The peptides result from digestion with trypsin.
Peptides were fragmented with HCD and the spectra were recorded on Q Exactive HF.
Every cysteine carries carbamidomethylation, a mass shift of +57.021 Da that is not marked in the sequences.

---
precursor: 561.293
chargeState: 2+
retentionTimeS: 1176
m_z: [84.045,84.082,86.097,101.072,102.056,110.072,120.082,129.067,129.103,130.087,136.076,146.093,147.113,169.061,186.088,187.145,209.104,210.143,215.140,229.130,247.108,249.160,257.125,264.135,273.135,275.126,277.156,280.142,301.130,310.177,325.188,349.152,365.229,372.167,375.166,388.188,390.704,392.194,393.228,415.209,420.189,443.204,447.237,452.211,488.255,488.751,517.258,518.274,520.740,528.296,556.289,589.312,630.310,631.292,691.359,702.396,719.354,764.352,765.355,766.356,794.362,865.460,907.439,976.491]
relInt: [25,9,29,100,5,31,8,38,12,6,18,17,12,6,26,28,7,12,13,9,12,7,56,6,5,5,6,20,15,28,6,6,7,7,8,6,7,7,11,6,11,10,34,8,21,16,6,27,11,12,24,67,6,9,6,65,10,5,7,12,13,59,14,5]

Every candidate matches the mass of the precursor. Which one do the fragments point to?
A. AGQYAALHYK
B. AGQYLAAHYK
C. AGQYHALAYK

B, that is, AGQYLAAHYK. Totals of matched b and y ions: 8 for A, 10 for B and 7 for C.

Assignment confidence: very strong
Explained peaks: 84.045: Imm-Q-NH3 | 84.082: Imm-K-NH3 | 86.097: Imm-L/I | 101.072: a2 | 110.072: Imm-H | 129.067: b2 | 129.103: y1-H2O | 130.087: y1-NH3 | 136.076: Imm-Y | 147.113: y1 | 186.088: internal GQ | 209.104: internal AH | 229.130: a3 | 249.160: internal YL-CO | 257.125: b3 | 273.135: internal HY-CO | 277.156: internal YL | 280.142: internal AAH | 301.130: internal HY | 310.177: y2 | 349.152: internal GQY | 372.167: internal AHY | 392.194: a4 | 393.228: internal LAAH | 420.189: b4 | 443.204: internal AAHY | 447.237: y3 | 488.751: y8-NH3++ | 517.258: y9-NH3++ | 518.274: y4 | 589.312: y5 | 702.396: y6 | 865.460: y7 | 976.491: y8-NH3